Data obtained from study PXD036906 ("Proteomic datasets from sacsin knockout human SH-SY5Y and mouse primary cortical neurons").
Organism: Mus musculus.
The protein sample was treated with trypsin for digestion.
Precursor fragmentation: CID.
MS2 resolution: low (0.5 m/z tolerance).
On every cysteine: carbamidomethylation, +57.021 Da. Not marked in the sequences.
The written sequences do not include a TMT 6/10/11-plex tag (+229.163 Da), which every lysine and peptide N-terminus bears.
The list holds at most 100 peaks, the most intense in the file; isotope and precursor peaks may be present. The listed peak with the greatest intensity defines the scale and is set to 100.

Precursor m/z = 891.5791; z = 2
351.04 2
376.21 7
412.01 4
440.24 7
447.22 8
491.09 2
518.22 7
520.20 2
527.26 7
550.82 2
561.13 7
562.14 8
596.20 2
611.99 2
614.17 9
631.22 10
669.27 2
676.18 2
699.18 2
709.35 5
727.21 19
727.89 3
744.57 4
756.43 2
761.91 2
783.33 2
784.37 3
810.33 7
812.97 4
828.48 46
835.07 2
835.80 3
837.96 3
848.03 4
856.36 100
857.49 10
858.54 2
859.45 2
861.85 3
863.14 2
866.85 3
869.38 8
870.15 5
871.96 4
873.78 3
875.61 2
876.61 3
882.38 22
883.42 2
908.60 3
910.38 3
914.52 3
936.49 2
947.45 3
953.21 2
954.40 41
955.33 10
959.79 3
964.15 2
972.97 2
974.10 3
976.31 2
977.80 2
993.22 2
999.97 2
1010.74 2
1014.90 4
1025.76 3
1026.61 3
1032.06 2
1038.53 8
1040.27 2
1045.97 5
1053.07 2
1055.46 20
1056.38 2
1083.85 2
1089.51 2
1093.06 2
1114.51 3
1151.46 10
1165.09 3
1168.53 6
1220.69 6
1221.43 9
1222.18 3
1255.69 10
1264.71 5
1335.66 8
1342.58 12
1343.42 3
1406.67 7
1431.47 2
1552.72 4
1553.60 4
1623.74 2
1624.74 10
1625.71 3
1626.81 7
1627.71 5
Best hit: PLSSLTPLILAAK (likely) or PLSSLTPLIIAAK (unlikely)
The sequence fits with Ile and with Leu.
Measured neutral mass: 1781.144 Da
Annotation under the best match: 376.21 y1 | 447.22 y2 | 518.22 y3 | 631.22 y4 | 954.40 y7 | 1055.46 y8 | 1168.53 y9 | 1255.69 y10 | 1342.58 y11 | 440.24 b2 | 527.26 b3 | 614.17 b4 | 727.21 b5 | 828.48 b6 | 1151.46 b9 | 1264.71 b10 | 1335.66 b11 | 1406.67 b12 | 596.20 b4-H2O | 709.35 b5-H2O | 810.33 b6-H2O | 412.01 a2 | 882.38 parent-H2O++ | 955.33 y7 isotope | 1056.38 y8 isotope | 1343.42 y11 isotope